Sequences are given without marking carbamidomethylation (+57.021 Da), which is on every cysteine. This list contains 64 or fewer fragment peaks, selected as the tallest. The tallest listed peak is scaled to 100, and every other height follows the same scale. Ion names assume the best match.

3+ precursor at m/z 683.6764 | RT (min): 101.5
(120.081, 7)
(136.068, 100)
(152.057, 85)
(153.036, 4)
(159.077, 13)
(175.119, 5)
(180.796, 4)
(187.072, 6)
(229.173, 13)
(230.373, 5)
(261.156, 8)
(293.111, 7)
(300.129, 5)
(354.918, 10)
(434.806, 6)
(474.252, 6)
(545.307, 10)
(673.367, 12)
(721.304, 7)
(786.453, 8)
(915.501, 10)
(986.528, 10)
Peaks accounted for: 159.077: a2 | 187.072: b2 | 261.156: y2 | 300.129: int. QGN | 545.307: y5 | 673.367: y6 | 721.304: b6 | 786.453: y7 | 915.501: y8 | 986.528: y9
Assignment: DAYEELLTQAEIQGNINK (confidence 90%)
Chemical formula: C88H141N23O33; Calculated mass: 2048.0062 Da; Mass error: +0.6 ppm; Intensity explained: 26%; Protein's organism: Homo sapiens; Observed mass: 2048.007 Da; Residues the ladder does not order: D1-A2, Y3-L6, L7-Q9, G14-I16, N17-K18

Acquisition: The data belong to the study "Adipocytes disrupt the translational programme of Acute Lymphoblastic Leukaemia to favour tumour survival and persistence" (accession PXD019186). Taxonomy: Homo sapiens. For digestion, trypsin was used. Measurements were performed with Q Exactive as the instrument.